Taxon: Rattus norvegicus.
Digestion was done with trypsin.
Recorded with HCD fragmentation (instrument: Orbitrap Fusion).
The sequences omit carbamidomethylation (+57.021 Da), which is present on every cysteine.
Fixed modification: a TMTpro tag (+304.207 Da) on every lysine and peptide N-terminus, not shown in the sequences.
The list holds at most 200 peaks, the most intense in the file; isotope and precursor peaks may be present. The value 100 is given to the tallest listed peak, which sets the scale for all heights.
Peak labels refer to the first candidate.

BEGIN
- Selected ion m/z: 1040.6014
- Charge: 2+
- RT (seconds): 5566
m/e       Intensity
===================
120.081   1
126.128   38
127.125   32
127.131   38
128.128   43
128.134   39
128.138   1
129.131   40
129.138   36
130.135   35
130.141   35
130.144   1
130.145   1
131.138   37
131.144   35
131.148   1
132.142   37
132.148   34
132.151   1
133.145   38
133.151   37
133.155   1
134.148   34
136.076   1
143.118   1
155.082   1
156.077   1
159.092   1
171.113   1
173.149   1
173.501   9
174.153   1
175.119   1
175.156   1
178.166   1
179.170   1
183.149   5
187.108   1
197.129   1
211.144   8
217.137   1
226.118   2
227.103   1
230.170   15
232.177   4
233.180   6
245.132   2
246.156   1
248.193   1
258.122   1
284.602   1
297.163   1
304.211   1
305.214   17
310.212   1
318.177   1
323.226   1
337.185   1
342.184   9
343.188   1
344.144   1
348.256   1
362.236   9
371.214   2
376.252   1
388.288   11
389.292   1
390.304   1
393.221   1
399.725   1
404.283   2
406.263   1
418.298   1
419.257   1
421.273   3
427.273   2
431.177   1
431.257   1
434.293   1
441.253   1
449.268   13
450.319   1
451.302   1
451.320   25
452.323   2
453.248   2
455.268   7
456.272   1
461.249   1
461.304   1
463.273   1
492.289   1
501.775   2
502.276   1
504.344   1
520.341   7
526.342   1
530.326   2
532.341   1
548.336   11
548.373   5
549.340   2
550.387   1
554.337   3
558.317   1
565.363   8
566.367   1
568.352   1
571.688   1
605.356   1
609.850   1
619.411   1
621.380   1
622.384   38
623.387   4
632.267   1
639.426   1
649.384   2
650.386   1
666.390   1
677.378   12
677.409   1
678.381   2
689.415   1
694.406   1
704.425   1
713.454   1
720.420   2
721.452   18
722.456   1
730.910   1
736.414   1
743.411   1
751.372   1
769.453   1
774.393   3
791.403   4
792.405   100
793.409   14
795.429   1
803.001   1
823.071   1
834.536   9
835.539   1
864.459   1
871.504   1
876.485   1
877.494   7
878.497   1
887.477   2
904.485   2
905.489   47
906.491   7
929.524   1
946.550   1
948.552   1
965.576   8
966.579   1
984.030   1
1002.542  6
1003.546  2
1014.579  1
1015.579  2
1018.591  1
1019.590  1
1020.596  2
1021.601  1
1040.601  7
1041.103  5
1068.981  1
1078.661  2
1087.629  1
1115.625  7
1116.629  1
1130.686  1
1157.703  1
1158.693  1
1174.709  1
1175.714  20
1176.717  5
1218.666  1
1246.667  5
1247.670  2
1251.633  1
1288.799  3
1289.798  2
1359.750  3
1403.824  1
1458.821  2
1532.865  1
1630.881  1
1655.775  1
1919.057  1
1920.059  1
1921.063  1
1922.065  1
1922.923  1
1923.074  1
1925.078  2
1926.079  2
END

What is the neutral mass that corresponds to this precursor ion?
2079.188 Da. Working: subtract the proton mass 1.00728 from the m/z, then multiply by 2.

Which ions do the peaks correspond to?
451.320 → y1
565.363 → y2
622.384 → y3
721.452 → y4
834.536 → y5
965.576 → y6
1078.661 → y7
1175.714 → y8
1288.799 → y9
1403.824 → y10
1532.865 → y11
362.236 → b1
449.268 → b2
548.336 → b3
677.378 → b4
792.405 → b5
905.489 → b6
1002.542 → b7
1115.625 → b8
1246.667 → b9
1359.750 → b10
1458.821 → b11
434.293 → y1-NH3
605.356 → y3-NH3
704.425 → y4-NH3
948.552 → y6-NH3
431.257 → b2-H2O
530.326 → b3-H2O
774.393 → b5-H2O
887.477 → b6-H2O
421.273 → a2
520.341 → a3
649.384 → a4
877.494 → a6
1087.629 → a8
1218.666 → a9
1040.601 → p++
183.149 → IP-CO internal
187.108 → SV internal
211.144 → IP internal
217.137 → IM-CO internal
245.132 → IM internal
342.184 → PIM internal
344.144 → VED internal
431.177 → SVED internal
455.268 → IPIM internal
554.337 → PIMLV internal
305.214 → whole tag
126.128 → tag reporter
127.125 → tag reporter
127.131 → tag reporter
128.128 → tag reporter
128.134 → tag reporter
128.138 → tag reporter
129.131 → tag reporter
129.138 → tag reporter
130.135 → tag reporter
130.141 → tag reporter
130.144 → tag reporter
130.145 → tag reporter
131.138 → tag reporter
131.144 → tag reporter
131.148 → tag reporter
132.142 → tag reporter
132.148 → tag reporter
132.151 → tag reporter
133.145 → tag reporter
133.151 → tag reporter
133.155 → tag reporter
134.148 → tag reporter
343.188 → PIM internal isotope
452.323 → y1 isotope
456.272 → IPIM internal isotope
549.340 → b3 isotope
566.367 → y2 isotope
623.387 → y3 isotope
650.386 → a4 isotope
678.381 → b4 isotope
722.456 → y4 isotope
793.409 → b5 isotope
835.539 → y5 isotope
878.497 → a6 isotope
906.491 → b6 isotope
966.579 → y6 isotope
1003.546 → b7 isotope
1041.103 → p++ isotope
1116.629 → b8 isotope
1176.717 → y8 isotope
1247.670 → b9 isotope
1289.798 → y9 isotope

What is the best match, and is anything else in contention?
GSVEDIPIMLVGNK - 99%

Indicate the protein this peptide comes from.
DIRAS family GTPase 1 (Diras1, D4A304), residues 109 to 122.

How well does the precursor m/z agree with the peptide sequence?
By calculation the m/z is 1040.6020, which means an error of -0.6 ppm.

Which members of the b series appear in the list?
b1, b2, b3, b4, b5, b6, b7, b8, b9, b10 and b11.

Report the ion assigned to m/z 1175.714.
m/z: 1175.714 | Ion: y8 | Description: the last 8 residues (PIMLVGNK), charge 1+